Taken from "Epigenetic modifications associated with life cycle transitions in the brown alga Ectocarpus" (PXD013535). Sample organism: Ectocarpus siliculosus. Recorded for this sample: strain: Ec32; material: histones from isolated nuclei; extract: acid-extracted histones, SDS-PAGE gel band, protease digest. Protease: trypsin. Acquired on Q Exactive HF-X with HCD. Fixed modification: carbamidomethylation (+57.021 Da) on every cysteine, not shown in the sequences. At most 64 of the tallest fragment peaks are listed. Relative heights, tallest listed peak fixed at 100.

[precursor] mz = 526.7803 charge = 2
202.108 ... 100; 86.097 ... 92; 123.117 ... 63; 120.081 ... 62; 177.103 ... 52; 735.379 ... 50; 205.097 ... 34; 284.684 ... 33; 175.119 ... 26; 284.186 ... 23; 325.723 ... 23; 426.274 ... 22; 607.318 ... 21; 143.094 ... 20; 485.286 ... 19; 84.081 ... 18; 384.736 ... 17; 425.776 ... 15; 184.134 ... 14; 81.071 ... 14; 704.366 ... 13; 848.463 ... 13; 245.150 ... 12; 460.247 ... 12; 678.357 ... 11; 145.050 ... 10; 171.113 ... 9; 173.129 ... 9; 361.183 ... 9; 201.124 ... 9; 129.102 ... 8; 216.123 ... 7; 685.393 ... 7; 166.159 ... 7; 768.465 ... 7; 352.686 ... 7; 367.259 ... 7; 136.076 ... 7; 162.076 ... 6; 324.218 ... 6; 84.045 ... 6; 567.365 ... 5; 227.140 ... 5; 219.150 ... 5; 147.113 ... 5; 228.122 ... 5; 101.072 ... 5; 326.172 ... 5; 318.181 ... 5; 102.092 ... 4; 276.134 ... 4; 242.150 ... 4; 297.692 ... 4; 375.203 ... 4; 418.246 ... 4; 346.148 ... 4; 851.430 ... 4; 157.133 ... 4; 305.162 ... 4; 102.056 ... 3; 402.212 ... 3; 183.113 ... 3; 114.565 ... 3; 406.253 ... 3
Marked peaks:
ion	m/z
imm(L/I)	86.097
imm(F)	120.081
y1	175.119
a2	177.103
b2	205.097
LGA internal	242.150
GAF internal	276.134
b3	318.181
y3	361.183
b4	375.203
y4	460.247
y5	607.318
y6	678.357
y7	735.379
y8	848.463
Candidates:
1. GFLGAFVADR, probability 99%
Molecular formula: C49H73N13O13
Calculated mass: 1051.5451 Da
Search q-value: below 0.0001
Order not fixed by the main ion series: G1-F2, A8-D9